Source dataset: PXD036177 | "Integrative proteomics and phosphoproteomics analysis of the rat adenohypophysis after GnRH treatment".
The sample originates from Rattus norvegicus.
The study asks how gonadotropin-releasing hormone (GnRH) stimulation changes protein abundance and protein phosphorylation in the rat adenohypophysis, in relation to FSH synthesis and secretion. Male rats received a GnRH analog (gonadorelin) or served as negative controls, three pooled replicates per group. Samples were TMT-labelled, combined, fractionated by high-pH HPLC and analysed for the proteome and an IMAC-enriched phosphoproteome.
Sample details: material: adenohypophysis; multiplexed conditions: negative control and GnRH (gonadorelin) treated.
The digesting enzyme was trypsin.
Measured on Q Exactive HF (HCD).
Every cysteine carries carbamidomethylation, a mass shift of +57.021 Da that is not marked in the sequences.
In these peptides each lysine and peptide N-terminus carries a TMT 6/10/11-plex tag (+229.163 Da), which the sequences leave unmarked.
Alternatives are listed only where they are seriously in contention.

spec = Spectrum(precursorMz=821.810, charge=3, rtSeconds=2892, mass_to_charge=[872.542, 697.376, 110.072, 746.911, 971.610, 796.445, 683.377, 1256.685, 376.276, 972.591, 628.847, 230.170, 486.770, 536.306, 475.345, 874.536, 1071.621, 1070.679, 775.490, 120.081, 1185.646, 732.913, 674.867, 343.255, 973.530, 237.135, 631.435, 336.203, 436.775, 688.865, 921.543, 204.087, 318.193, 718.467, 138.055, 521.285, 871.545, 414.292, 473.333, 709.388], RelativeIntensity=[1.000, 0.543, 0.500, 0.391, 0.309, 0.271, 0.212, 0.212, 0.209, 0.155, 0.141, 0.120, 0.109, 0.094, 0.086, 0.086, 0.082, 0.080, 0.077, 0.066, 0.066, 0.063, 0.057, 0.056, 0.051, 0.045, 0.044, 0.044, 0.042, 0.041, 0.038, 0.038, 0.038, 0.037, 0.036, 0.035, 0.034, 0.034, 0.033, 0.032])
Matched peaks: y7+ at 872.542 | b11++ at 697.376 | imm H at 110.072 | b12++ at 746.911 | y8+ at 971.610 | b13++ at 796.445 | b10+ at 1256.685 | y1+ at 376.276 | cleaved tag at 230.170 | y2+ at 475.345 | y9+ at 1070.679 | y6+ at 775.490 | b9+ at 1185.646 | b1+ at 343.255 | int(HV) at 237.135 | y4+ at 631.435 | int(HVV) at 336.203 | y7++ at 436.775 | b11-NH3++ at 688.865 | y5+ at 718.467 | b2+ at 414.292 | a3+ at 473.333
Sequence: IASWADVVNAHVVPGSGVVK, 99%
Modifications: only the fixed ones; Intensity explained: 76%; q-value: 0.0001; From protein: Uridine 5'-monophosphate synthase (Umps, A0ABK0M2N2); Measured neutral mass: 2462.408 Da; Order not fixed by the main ion series: S3-N9, G17-V18